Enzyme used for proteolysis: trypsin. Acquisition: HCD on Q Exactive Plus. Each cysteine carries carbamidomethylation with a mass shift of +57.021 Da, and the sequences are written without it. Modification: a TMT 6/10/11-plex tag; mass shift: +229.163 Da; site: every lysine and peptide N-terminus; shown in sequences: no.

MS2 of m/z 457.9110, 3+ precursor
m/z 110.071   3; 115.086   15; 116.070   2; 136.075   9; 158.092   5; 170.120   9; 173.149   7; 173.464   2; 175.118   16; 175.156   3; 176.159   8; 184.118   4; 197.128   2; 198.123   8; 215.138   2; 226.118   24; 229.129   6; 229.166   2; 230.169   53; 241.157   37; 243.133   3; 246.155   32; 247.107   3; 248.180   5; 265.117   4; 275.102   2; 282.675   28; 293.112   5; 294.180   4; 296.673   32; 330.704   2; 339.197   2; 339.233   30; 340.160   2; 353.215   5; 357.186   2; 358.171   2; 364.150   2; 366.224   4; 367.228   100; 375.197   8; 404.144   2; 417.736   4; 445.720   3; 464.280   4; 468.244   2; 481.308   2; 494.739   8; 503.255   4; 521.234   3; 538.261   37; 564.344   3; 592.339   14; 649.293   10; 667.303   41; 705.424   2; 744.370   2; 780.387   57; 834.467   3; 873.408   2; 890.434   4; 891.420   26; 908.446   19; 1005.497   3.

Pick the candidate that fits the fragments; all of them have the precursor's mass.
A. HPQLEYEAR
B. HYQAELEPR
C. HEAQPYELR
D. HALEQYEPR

A, which is HPQLEYEAR. Counting the matched b and y ions gives 18 for A, 5 for B, 5 for C and 5 for D.

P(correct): 99%
Annotated peaks: 110.071 = immonium H, 136.075 = immonium Y, 158.092 = y1-NH3, 175.118 = y1, 184.118 = b1^2, 198.123 = int PQ-CO, 215.138 = int LE-CO, 226.118 = int PQ, 229.129 = y2-NH3, 230.169 = intact tag, 243.133 = int LE, 246.155 = y2, 265.117 = int EY-CO, 275.102 = int EY-H2O, 293.112 = int EY, 296.673 = b3^2, 339.233 = a1, 353.215 = b4^2, 357.186 = y3-H2O, 358.171 = y3-NH3, 364.150 = int YEA, 367.228 = b1, 375.197 = y3, 417.736 = b5^2, 445.720 = y7-H2O^2, 464.280 = b2, 468.244 = int PQLE, 494.739 = y8-NH3^2, 503.255 = y8^2, 521.234 = y4-NH3, 538.261 = y4, 564.344 = a3, 592.339 = b3, 649.293 = y5-H2O, 667.303 = y5, 705.424 = b4, 780.387 = y6, 834.467 = b5, 890.434 = y7-H2O, 891.420 = y7-NH3, 908.446 = y7, 1005.497 = y8